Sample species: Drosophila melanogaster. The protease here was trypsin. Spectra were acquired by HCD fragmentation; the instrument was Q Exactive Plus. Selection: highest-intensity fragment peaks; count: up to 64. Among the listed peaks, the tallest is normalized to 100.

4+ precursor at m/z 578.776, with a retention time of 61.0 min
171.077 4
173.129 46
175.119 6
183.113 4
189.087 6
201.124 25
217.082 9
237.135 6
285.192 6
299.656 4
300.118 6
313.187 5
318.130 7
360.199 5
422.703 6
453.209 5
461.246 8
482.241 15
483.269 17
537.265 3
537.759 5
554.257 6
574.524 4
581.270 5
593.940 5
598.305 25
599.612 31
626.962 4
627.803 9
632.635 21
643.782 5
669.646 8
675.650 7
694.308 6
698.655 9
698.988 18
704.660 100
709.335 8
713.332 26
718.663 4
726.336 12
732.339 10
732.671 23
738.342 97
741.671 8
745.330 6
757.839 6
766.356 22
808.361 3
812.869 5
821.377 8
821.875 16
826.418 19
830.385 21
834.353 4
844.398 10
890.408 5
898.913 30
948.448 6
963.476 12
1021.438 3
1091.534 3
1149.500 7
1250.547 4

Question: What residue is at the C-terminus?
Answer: Arginine, symbol R.

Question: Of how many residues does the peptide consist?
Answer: 19 residues in total.

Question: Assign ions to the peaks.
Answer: 175.119 y1 +R; 360.199 y3 +GQ; 461.246 y4 +T; 598.305 y5 +H; 299.656 y5^2+; 713.332 y6 +D; 826.418 y7 +L; 963.476 y8 +H; 482.241 y8^2+; 1091.534 y9 +Q; 627.803 y10^2+ +Y; 709.335 y11^2+ +Y; 766.356 y12^2+ +N; 830.385 y13^2+ +Q; 898.913 y14^2+ +H; 599.612 y14^3+; 948.448 y15^2+ +V; 632.635 y15^3+; 675.650 y16^3+ +E; 704.660 y17^3+ +S; 738.342 y18^3+ +T; 201.124 b2 +VT; 537.265 y9-H2O^2+; 537.759 y9-NH3^2+; 757.839 y12-NH3^2+; 821.377 y13-H2O^2+; 821.875 y13-NH3^2+; 890.408 y14-NH3^2+; 183.113 b2-H2O; 173.129 a2; 574.524 parent-NH3^4+; 171.077 internal TS-H2O; 189.087 internal TS; 217.082 internal SE; 237.135 internal VH; 300.118 internal TSE-H2O; 318.130 internal TSE; 453.209 internal SEVH

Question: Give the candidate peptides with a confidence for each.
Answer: VTSEVHQNYYQHLDHTGQR
Confidence: 0.99

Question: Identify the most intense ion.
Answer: The ion at m/z 704.660 is y17^3+, corresponding to the last 17 residues (SEVHQNYYQHLDHTGQR), charge 3+.

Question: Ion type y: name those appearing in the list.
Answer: y1, y3, y4, y5, y6, y7, y8, y9, y10, y11, y12, y13, y14, y15, y16, y17 and y18.

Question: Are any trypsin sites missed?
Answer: No, none.

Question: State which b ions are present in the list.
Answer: b2.